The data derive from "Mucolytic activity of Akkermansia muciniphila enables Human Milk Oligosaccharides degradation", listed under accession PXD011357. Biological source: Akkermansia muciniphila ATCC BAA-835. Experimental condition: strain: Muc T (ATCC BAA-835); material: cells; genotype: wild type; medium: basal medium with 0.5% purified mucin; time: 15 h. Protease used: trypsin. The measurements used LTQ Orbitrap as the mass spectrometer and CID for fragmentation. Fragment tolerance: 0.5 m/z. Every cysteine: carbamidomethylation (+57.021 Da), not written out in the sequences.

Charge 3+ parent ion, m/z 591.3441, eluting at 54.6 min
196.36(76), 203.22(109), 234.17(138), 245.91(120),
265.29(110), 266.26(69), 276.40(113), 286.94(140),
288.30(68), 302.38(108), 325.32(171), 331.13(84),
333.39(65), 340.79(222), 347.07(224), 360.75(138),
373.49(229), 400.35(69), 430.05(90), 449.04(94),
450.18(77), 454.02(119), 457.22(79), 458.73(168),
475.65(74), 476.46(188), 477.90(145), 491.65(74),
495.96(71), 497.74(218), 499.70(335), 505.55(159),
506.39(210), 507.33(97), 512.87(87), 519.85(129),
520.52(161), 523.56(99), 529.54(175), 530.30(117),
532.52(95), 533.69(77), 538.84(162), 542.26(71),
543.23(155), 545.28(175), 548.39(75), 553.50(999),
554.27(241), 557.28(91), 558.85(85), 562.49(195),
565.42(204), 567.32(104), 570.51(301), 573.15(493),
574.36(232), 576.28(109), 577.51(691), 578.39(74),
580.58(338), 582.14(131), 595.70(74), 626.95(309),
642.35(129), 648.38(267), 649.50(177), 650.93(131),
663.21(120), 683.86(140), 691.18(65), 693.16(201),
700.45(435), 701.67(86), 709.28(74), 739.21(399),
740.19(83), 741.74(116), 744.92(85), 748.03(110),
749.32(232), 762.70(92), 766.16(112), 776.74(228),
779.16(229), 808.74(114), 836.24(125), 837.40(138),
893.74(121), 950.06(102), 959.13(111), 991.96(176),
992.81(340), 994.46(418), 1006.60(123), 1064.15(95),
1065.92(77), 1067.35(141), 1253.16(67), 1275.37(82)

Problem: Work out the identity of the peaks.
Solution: 276.40 y2 +TR, 373.49 y3 +P, 520.52 y4 +F, 577.51 y5 +G, 648.38 y6 +A, 567.32 y11++, 506.39 b10++, 626.95 b13++ +LAG, 700.45 b14++ +F, 749.32 b15++ +P, 565.42 b5-NH3, 578.39 y5 M+1

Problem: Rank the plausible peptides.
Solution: LNLIQGTLGTLAGFPTR, 0.99

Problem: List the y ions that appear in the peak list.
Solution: y2, y3, y4, y5, y6 and y11.

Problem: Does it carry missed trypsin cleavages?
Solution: There are none.